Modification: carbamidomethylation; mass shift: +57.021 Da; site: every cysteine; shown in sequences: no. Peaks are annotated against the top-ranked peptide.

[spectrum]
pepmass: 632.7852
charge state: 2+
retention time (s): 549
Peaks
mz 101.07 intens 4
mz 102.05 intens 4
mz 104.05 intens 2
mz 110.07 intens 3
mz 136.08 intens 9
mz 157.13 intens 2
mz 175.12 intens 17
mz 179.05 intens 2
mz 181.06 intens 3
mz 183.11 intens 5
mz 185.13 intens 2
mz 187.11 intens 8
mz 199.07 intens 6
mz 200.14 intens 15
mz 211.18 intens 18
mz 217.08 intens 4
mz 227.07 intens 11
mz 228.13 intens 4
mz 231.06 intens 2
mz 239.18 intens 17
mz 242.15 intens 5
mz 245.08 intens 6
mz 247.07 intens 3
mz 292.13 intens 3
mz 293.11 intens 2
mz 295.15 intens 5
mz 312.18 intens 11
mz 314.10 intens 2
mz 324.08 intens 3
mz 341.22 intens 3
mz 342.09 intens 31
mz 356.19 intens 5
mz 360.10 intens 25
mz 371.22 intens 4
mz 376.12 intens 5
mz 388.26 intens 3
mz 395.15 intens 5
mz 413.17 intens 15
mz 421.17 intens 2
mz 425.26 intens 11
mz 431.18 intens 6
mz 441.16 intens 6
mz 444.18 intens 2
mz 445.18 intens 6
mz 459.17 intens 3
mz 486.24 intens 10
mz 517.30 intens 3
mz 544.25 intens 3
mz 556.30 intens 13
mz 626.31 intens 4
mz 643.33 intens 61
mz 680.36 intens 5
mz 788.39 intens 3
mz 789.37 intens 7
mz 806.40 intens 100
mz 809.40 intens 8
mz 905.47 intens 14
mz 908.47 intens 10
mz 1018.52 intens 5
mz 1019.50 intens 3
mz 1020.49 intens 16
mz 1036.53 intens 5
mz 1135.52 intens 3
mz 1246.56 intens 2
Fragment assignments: 175.12 = y1 | 312.18 = y2 | 425.26 = y3 | 556.30 = y4 | 643.33 = y5 | 806.40 = y6 | 905.47 = y7 | 1020.49 = y8 | 1135.52 = y9 | 245.08 = b2 | 360.10 = b3 | 459.17 = b4 | 295.15 = y2-NH3 | 626.31 = y5-NH3 | 788.39 = y6-H2O | 789.37 = y6-NH3 | 227.07 = b2-H2O | 342.09 = b3-H2O | 441.16 = b4-H2O | 102.05 = a1 | 217.08 = a2 | 431.18 = a4 | 231.06 = DD internal | 104.05 = M immonium | 110.07 = H immonium | 136.08 = Y immonium
Peptide matches:
1. EDDVYSMLHR: 99%
Mods: none
Molecular formula: C53H81N15O19S
Calculated monoisotopic mass: 1263.5554 Da
Mass error: +0.4 ppm
Matched intensity: 65%
Order taken from the database: none

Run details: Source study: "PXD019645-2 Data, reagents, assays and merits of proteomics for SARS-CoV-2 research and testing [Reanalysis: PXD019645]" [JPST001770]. Digestion protease: trypsin. Spectra from Orbitrap Fusion Lumos.